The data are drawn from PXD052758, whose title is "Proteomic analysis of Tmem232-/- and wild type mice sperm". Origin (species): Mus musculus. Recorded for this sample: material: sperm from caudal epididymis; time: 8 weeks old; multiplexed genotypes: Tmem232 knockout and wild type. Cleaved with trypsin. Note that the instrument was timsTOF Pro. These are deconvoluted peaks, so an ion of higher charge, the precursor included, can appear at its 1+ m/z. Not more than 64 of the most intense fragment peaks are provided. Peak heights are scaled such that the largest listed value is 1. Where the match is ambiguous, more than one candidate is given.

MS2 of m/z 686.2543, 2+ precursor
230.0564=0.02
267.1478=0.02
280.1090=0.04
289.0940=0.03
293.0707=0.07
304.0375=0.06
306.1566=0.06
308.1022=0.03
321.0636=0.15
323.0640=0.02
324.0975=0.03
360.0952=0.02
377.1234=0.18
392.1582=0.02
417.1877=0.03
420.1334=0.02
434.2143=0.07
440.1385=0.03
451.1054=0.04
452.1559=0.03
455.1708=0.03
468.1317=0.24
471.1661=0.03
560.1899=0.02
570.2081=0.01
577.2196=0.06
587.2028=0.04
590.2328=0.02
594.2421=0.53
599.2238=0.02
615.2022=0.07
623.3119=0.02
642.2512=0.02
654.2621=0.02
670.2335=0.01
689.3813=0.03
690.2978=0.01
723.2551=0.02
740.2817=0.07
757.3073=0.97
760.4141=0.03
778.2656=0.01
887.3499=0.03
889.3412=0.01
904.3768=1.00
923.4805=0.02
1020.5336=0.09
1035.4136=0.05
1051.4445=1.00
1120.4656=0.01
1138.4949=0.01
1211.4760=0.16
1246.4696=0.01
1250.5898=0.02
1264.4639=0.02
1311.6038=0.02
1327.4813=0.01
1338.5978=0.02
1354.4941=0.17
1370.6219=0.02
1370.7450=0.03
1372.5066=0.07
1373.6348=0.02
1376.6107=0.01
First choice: C[+57.0215]C[+57.0215]FFYC[+57.0215]QMR
Estimated probability: 99%
Modifications: carbamidomethylation on C1, carbamidomethylation on C2 and carbamidomethylation on C6; Precursor error: -6.4 ppm; Share of listed intensity explained: 80%; Cleavages seen: 7 of 8; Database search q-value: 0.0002; Source protein: WAP four-disulfide core domain protein 15B (Wfdc15b, Q9JHY4); Protein positions: 63-71; Protein's organism: Mus musculus; Neutral mass: 1370.494 Da; Order not shown by the fragments: M8-R9
Marked peaks:
230.0564=0.02 "n/a"
267.1478=0.02 "n/a"
280.1090=0.04 "int. C[+57.0215]F-CO"
289.0940=0.03 "int. C[+57.0215]Q"
293.0707=0.07 "a2"
304.0375=0.06 "n/a"
306.1566=0.06 "y2"
308.1022=0.03 "int. C[+57.0215]F"
321.0636=0.15 "b2"
323.0640=0.02 "n/a"
324.0975=0.03 "int. YC[+57.0215]"
360.0952=0.02 "n/a"
377.1234=0.18 "n/a"
392.1582=0.02 "n/a"
417.1877=0.03 "y3-NH3"
420.1334=0.02 "int. C[+57.0215]QM"
434.2143=0.07 "y3"
440.1385=0.03 "a3"
451.1054=0.04 "n/a"
452.1559=0.03 "int. YC[+57.0215]Q"
455.1708=0.03 "int. C[+57.0215]FF"
468.1317=0.24 "b3"
471.1661=0.03 "int. FYC[+57.0215]"
560.1899=0.02 "n/a"
570.2081=0.01 "n/a"
577.2196=0.06 "y4-NH3"
587.2028=0.04 "a4"
590.2328=0.02 "n/a"
594.2421=0.53 "y4"
599.2238=0.02 "int. FYC[+57.0215]Q"
615.2022=0.07 "b4"
623.3119=0.02 "n/a"
642.2512=0.02 "n/a"
654.2621=0.02 "n/a"
670.2335=0.01 "n/a"
689.3813=0.03 "n/a"
690.2978=0.01 "n/a"
723.2551=0.02 "n/a"
740.2817=0.07 "y5-NH3"
757.3073=0.97 "y5"
760.4141=0.03 "n/a"
778.2656=0.01 "b5"
887.3499=0.03 "y6-NH3"
889.3412=0.01 "n/a"
904.3768=1.00 "y6"
923.4805=0.02 "n/a"
1020.5336=0.09 "n/a"
1035.4136=0.05 "n/a"
1051.4445=1.00 "y7"
1120.4656=0.01 "n/a"
1138.4949=0.01 "n/a"
1211.4760=0.16 "y8"
1246.4696=0.01 "n/a"
1250.5898=0.02 "n/a"
1264.4639=0.02 "n/a"
1311.6038=0.02 "n/a"
1327.4813=0.01 "n/a"
1338.5978=0.02 "n/a"
1354.4941=0.17 "n/a"
1370.6219=0.02 "n/a"
1370.7450=0.03 "n/a"
1372.5066=0.07 "n/a"
1373.6348=0.02 "n/a"
1376.6107=0.01 "n/a"